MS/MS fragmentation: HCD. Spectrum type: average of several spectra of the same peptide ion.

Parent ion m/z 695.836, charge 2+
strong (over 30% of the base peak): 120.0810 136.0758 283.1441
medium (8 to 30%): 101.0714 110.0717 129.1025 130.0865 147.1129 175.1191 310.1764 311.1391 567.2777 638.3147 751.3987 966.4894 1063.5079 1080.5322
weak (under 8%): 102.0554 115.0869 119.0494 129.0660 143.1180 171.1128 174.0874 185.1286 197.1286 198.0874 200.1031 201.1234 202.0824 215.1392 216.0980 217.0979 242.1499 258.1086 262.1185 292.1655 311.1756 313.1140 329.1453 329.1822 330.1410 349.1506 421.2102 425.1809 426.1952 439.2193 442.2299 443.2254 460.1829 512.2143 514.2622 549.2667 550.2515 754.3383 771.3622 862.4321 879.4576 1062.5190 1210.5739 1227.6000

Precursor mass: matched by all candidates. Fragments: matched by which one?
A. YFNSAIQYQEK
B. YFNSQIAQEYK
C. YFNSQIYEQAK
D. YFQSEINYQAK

Option B, YFNSQIAQEYK.

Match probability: 99%
Fragment ions:
136.0758,Imm-Y
283.1441,a2+
120.0810,Imm-F
638.3147,y5+
1080.5322,y9+
129.1025,y1-H2O+
311.1391,b2+
751.3987,y6+
147.1129,y1+
966.4894,y8+
310.1764,y2+
130.0865,y1-NH3+
567.2777,y4+
101.0714,Imm-Q
200.1031,AQ internal
330.1410,NSQ internal
421.2102,y3-H2O+
439.2193,y3+
262.1185,FN internal
879.4576,y7+
550.2515,y4-NH3+
202.0824,NS internal
862.4321,y7-NH3+
216.0980,SQ internal
425.1809,b3+
329.1453,AQE internal
443.2254,NSQI internal
1227.6000,y10+
549.2667,y4-H2O+
102.0554,Imm-E
258.1086,QE internal
311.1756,SQI-H2O internal
512.2143,b4+
329.1822,SQI internal
1062.5190,y9-H2O+
349.1506,FNS internal
1210.5739,y10-NH3+
242.1499,QI internal
185.1286,IA internal
442.2299,IAQE internal
174.0874,NS-CO internal
292.1655,y2-H2O+
217.0979,SQ internal 13C
198.0874,SQ-H2O internal